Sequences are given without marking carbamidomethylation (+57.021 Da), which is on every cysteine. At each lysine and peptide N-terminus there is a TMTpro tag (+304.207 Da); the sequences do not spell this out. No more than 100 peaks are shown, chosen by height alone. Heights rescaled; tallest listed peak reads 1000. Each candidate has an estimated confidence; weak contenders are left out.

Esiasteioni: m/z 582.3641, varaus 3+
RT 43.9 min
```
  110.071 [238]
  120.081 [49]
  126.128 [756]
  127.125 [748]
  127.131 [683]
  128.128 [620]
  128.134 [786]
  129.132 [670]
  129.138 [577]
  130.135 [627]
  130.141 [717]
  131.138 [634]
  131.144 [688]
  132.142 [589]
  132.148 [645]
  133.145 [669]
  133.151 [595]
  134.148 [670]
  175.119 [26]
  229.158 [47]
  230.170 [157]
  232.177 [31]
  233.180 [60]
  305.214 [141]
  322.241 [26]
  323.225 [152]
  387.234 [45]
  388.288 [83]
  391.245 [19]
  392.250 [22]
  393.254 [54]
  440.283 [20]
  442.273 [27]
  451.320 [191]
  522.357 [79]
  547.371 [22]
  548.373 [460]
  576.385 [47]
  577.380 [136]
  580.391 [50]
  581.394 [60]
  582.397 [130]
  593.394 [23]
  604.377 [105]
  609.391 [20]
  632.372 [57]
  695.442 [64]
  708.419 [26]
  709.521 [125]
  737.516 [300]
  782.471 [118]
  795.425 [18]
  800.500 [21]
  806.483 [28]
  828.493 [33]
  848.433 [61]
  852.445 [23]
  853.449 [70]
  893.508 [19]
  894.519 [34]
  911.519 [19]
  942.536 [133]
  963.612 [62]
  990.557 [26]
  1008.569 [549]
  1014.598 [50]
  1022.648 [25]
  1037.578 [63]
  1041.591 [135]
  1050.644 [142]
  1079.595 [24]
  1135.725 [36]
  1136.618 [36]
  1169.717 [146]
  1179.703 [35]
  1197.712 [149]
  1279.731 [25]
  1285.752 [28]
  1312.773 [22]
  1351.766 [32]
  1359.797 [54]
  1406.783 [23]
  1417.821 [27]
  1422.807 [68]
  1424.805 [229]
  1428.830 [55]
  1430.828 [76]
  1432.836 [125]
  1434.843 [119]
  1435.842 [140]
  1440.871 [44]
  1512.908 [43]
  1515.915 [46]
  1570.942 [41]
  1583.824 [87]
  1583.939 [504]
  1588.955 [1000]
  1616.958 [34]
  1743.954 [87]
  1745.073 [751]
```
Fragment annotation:
451.320: y1
548.373: y2
695.442: y3
782.471: y4
911.519: y5
1008.569: y6
737.516: b1
963.612: b3
1050.644: b4
1197.712: b5
893.508: y5-H2O
990.557: y6-H2O
1179.703: b5-H2O
709.521: a1
1022.648: a4
1169.717: a5
1745.073: prec
120.081: imm. F
305.214: tag ion
126.128: reporter ion
127.125: reporter ion
127.131: reporter ion
128.128: reporter ion
128.134: reporter ion
129.132: reporter ion
129.138: reporter ion
130.135: reporter ion
130.141: reporter ion
131.138: reporter ion
131.144: reporter ion
132.142: reporter ion
132.148: reporter ion
133.145: reporter ion
133.151: reporter ion
134.148: reporter ion
Peptide matches:
#1 KPESFPK | confident, 99%
Modifications: only the fixed ones
Molecular formula: C63[13C]21H136N12[15N]6O20
Theoretical neutral mass: 1744.0705 Da
Share of listed intensity explained: 72%
Bonds covered: 6 of 6
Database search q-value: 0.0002
Protein match: Neurogenic differentiation factor (Neurod6, A6K0Z6)
Position in protein: 33-39

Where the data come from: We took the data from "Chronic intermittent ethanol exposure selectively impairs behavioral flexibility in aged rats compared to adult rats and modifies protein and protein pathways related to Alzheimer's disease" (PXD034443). The sample under study is from Rattus norvegicus. Recorded for this sample: material: hippocampus; time: young adult (8 weeks old at start); tmt mix: ethanol gavage and water gavage rats; fraction: 13. Digest: trypsin. Acquired on Q Exactive HF.